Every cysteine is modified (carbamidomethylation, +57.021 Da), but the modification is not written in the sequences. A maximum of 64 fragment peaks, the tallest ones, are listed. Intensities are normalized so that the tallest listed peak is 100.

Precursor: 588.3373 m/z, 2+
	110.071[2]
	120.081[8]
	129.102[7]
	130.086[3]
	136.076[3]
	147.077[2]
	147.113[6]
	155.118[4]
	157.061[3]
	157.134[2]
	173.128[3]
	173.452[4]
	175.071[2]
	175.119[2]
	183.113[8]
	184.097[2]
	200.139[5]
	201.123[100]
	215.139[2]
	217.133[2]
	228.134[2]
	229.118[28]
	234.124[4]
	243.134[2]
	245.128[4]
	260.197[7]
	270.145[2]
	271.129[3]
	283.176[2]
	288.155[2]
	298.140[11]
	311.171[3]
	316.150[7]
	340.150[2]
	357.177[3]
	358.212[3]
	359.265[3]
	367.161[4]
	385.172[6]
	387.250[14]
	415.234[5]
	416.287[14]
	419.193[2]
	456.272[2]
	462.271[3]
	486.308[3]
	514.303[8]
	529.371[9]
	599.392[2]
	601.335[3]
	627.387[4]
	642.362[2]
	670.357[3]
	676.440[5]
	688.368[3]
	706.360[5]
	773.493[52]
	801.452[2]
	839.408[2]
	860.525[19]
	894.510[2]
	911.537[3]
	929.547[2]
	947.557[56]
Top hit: N[Deamidated]LSSPFIGVLK
Match confidence: very strong, 98%
Competing matches: none found
Modified residues: deamidation on N1 | Calculated mass: 1174.6598 Da | Precursor error: +0.2 ppm | Bonds covered: 9 of 10 | Taxon: Sulfurospirillum multivorans | Neutral mass: 1174.660 Da
Assigned peaks: 201.123 is a2, 947.557 is y9, 773.493 is y7, 229.118 is b2, 860.525 is y8, 387.250 is y7++, 416.287 is y4, 298.140 is b3-H2O, 529.371 is y5, 120.081 is immonium F, 514.303 is int(PFIGV), 129.102 is y1-H2O, 260.197 is y2, 316.150 is b3, 147.113 is y1, 385.172 is b4-H2O, 676.440 is y6, 415.234 is int(PFIG), 245.128 is int(PF), 627.387 is int(PFIGVL), 157.061 is int(SS-H2O), 130.086 is y1-NH3, 359.265 is y3, 358.212 is int(PFI), 217.133 is int(PF-CO), 929.547 is y9-H2O, 147.077 is int(SS-CO), 175.071 is int(SS), 419.193 is int(SSPF), 288.155 is a3

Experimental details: Species listed for the study: Sulfurospirillum multivorans and Sulfurospirillum cavolei NBRC 109482. Recorded for this sample: material: cells; extract: crude extract, short SDS gel cleanup. The protease used was trypsin. Spectra from Orbitrap Fusion, fragmentation method HCD.